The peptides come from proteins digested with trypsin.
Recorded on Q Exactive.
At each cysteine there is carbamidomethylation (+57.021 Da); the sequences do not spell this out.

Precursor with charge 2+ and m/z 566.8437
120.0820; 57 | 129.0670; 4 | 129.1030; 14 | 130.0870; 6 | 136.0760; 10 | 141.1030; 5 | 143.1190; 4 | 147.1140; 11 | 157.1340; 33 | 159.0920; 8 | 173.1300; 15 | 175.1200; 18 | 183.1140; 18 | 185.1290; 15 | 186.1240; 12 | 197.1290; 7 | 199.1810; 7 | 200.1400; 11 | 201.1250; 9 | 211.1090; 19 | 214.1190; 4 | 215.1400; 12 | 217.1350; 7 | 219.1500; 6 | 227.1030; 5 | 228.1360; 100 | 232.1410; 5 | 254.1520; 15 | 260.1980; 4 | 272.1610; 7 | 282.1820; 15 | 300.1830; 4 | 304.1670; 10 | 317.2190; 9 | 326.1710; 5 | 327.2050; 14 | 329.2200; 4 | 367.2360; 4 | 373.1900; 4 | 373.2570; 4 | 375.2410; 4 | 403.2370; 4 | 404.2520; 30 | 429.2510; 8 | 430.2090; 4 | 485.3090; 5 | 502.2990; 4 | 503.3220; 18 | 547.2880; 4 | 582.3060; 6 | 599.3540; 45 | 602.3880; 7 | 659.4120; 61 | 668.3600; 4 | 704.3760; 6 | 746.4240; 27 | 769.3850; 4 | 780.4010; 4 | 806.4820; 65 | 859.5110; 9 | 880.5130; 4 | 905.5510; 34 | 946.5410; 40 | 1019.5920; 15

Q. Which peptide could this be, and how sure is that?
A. INVFGVVSGIK - 99%

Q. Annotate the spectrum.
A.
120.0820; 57 [F immonium] | 129.0670; 4 [unassigned] | 129.1030; 14 [y1-H2O+] | 130.0870; 6 [y1-NH3+] | 136.0760; 10 [unassigned] | 141.1030; 5 [unassigned] | 143.1190; 4 [unassigned] | 147.1140; 11 [y1+] | 157.1340; 33 [unassigned] | 159.0920; 8 [unassigned] | 173.1300; 15 [unassigned] | 175.1200; 18 [unassigned] | 183.1140; 18 [unassigned] | 185.1290; 15 [unassigned] | 186.1240; 12 [int(NV-CO)] | 197.1290; 7 [unassigned] | 199.1810; 7 [unassigned] | 200.1400; 11 [a2+] | 201.1250; 9 [unassigned] | 211.1090; 19 [b2-NH3+] | 214.1190; 4 [int(NV)] | 215.1400; 12 [unassigned] | 217.1350; 7 [unassigned] | 219.1500; 6 [unassigned] | 227.1030; 5 [unassigned] | 228.1360; 100 [b2+] | 232.1410; 5 [unassigned] | 254.1520; 15 [unassigned] | 260.1980; 4 [y2+] | 272.1610; 7 [unassigned] | 282.1820; 15 [unassigned] | 300.1830; 4 [unassigned] | 304.1670; 10 [int(VFG)] | 317.2190; 9 [y3+] | 326.1710; 5 [unassigned] | 327.2050; 14 [b3+] | 329.2200; 4 [unassigned] | 367.2360; 4 [unassigned] | 373.1900; 4 [unassigned] | 373.2570; 4 [unassigned] | 375.2410; 4 [unassigned] | 403.2370; 4 [int(VFGV)] | 404.2520; 30 [y4+] | 429.2510; 8 [unassigned] | 430.2090; 4 [unassigned] | 485.3090; 5 [y5-H2O+] | 502.2990; 4 [unassigned] | 503.3220; 18 [y5+] | 547.2880; 4 [unassigned] | 582.3060; 6 [unassigned] | 599.3540; 45 [unassigned] | 602.3880; 7 [y6+] | 659.4120; 61 [y7+] | 668.3600; 4 [unassigned] | 704.3760; 6 [unassigned] | 746.4240; 27 [unassigned] | 769.3850; 4 [unassigned] | 780.4010; 4 [unassigned] | 806.4820; 65 [y8+] | 859.5110; 9 [unassigned] | 880.5130; 4 [unassigned] | 905.5510; 34 [y9+] | 946.5410; 40 [unassigned] | 1019.5920; 15 [y10+]

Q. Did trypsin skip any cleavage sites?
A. No missed sites.

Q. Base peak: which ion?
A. m/z 228.1360 is due to b2+, that is, the first 2 residues (IN), charge 1+.